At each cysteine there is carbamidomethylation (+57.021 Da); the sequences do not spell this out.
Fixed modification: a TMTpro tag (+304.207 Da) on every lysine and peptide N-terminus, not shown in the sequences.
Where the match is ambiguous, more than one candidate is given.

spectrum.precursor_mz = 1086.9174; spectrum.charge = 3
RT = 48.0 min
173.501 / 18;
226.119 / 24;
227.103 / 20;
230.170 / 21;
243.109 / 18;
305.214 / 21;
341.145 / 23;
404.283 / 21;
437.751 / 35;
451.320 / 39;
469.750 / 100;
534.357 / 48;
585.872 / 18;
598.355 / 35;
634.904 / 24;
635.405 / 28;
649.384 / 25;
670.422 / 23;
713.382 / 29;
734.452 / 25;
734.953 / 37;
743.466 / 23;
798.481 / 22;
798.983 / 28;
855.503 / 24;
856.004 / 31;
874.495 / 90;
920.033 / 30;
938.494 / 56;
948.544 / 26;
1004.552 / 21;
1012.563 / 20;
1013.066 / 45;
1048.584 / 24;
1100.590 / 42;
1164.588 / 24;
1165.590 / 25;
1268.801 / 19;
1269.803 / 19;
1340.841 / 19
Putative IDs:
* VLRPQVTAVAQQNQGEAPEPQDM[Oxidation]K (near certain)
Mods: oxidation on M23
Monoisotopic mass: 3257.7324 Da
Precursor mass error: -0.6 ppm
Explained intensity: 79%
Cleavages seen: 12 of 23
Peak assignments: cleaved tag = 305.214, int(PQD) = 341.145, b1 = 404.283, y5-CH4SO(2+) = 437.751, y1 = 451.320, y5(2+) = 469.750, y2-CH4SO = 534.357, y2 = 598.355, b9(2+) = 634.904, b9(2+) isotope = 635.405, y3-CH4SO = 649.384, b10(2+) = 670.422, y3 = 713.382, b11(2+) = 734.452, b11(2+) isotope = 734.953, b12(2+) = 798.481, b12(2+) isotope = 798.983, b13(2+) = 855.503, b13(2+) isotope = 856.004, y5-CH4SO = 874.495, y5 = 938.494, b16(2+) = 1012.563, b16(2+) isotope = 1013.066, y7-CH4SO = 1100.590, y7 = 1164.588, y7 isotope = 1165.590, b9 = 1268.801, b9 isotope = 1269.803

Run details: The sample derives from Rattus norvegicus. Conditions of this sample: material: whole brain. Peptides were produced with trypsin as the protease. Acquired on Orbitrap Fusion with HCD.